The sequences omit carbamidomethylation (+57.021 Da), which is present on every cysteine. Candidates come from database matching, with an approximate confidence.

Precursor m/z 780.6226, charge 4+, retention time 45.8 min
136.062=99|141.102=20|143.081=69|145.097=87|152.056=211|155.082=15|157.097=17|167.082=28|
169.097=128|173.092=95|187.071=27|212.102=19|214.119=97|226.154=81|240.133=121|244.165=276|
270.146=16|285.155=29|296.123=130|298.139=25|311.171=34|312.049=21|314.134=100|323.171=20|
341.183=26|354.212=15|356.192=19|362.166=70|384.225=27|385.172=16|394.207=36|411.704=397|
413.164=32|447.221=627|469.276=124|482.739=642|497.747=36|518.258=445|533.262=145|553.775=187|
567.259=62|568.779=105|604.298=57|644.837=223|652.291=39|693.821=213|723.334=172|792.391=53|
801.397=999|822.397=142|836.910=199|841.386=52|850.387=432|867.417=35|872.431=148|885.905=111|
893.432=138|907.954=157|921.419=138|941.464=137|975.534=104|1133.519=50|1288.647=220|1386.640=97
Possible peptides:
  TAPAAPAEDAVAAAAAAPSEPSEPSRPS[Phospho]PQPK, 70%
  TAPAAPAEDAVAAAAAAPSEPSEPS[Phospho]RPSPQPK, 10%
  TAPAAPAEDAVAAAAAAPSEPS[Phospho]EPSRPSPQPK, 10%
From protein: Pleckstrin homology-like domain family A member 2 (PHLDA2, Q53GA4)
Protein positions: 117-148
Neutral mass: 3118.461 Da
What each peak is under the best match:
136.062=99 (unknown)|141.102=20 (internal-AP-CO)|143.081=69 (internal-AA)|145.097=87 (a2)|152.056=211 (unknown)|155.082=15 (b2-H2O)|157.097=17 (unknown)|167.082=28 (unknown)|
169.097=128 (internal-AP)|173.092=95 (b2)|187.071=27 (internal-DA)|212.102=19 (unknown)|214.119=97 (internal-AAA)|226.154=81 (y2-H2O)|240.133=121 (internal-APA)|244.165=276 (y2)|
270.146=16 (b3)|285.155=29 (internal-AAAA)|296.123=130 (internal-PSE-H2O)|298.139=25 (internal-PAE)|311.171=34 (internal-APAA)|312.049=21 (unknown)|314.134=100 (internal-PSE)|323.171=20 (b4-H2O)|
341.183=26 (b4)|354.212=15 (y3-H2O)|356.192=19 (unknown)|362.166=70 (unknown)|384.225=27 (unknown)|385.172=16 (internal-APSE)|394.207=36 (b5-H2O)|411.704=397 (unknown)|
413.164=32 (internal-PAED)|447.221=627 (unknown)|469.276=124 (y4)|482.739=642 (unknown)|497.747=36 (unknown)|518.258=445 (unknown)|533.262=145 (unknown)|553.775=187 (unknown)|
567.259=62 (y15^3)|568.779=105 (unknown)|604.298=57 (unknown)|644.837=223 (y12-H3PO4^2)|652.291=39 (unknown)|693.821=213 (y12^2)|723.334=172 (unknown)|792.391=53 (unknown)|
801.397=999 (y15-H3PO4^2)|822.397=142 (unknown)|836.910=199 (y16-H3PO4^2)|841.386=52 (y15-H2O^2)|850.387=432 (y15^2)|867.417=35 (unknown)|872.431=148 (y17-H3PO4^2)|885.905=111 (y16^2)|
893.432=138 (unknown)|907.954=157 (y18-H3PO4^2)|921.419=138 (y17^2)|941.464=137 (unknown)|975.534=104 (y9-H3PO4)|1133.519=50 (unknown)|1288.647=220 (unknown)|1386.640=97 (y12)

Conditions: This one is from Homo sapiens. Digestion protease: trypsin. Spectra from Q Exactive Plus.